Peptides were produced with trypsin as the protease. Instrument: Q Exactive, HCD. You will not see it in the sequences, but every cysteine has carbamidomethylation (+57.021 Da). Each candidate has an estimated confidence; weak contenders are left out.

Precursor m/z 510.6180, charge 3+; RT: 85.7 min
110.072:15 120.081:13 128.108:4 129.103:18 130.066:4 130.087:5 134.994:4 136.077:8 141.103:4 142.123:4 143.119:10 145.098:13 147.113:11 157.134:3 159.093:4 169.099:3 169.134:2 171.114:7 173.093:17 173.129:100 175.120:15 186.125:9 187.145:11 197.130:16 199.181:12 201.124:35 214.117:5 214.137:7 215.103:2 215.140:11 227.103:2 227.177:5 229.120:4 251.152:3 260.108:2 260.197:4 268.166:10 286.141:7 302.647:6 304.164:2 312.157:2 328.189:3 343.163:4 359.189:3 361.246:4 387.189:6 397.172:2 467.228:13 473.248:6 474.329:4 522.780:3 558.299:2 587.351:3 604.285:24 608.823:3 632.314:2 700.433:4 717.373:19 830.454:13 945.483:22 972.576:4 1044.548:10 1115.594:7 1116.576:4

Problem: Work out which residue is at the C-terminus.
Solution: R, that is, arginine.

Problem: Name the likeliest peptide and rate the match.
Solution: SLLTAVDILHYER (confidence 99%)

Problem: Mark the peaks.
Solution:
a2	173.129
b2	201.124
y4	604.285
y7	945.483
y5	717.373
internal TA	173.093
internal LT-H2O	197.130
immonium H	110.072
y1	175.120
internal TA-CO	145.098
y6	830.454
y3	467.228
internal LL-CO	199.181
internal LT-CO	187.145
internal LT	215.140
internal AV-CO	143.119
y8	1044.548
immonium Y	136.077
y9	1115.594
internal AV	171.114
internal AVD	286.141
y7^2	473.248
y4^2	302.647
internal TAVD	387.189
internal LL	227.177
internal DI	229.120
internal LH	251.152
y8^2	522.780
y10^2	608.823
internal VDI	328.189
y5^2	359.189
y2	304.164
y9^2	558.299
internal VD	215.103

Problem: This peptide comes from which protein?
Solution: Aspartate 1-decarboxylase (panD, Q1Q7I9, Kuenenia stuttgartiensis), residues 31 to 43.

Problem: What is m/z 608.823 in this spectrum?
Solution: That peak, m/z 608.823, is y10^2: the last 10 residues (TAVDILHYER), charge 2+.

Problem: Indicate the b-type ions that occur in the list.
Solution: b2.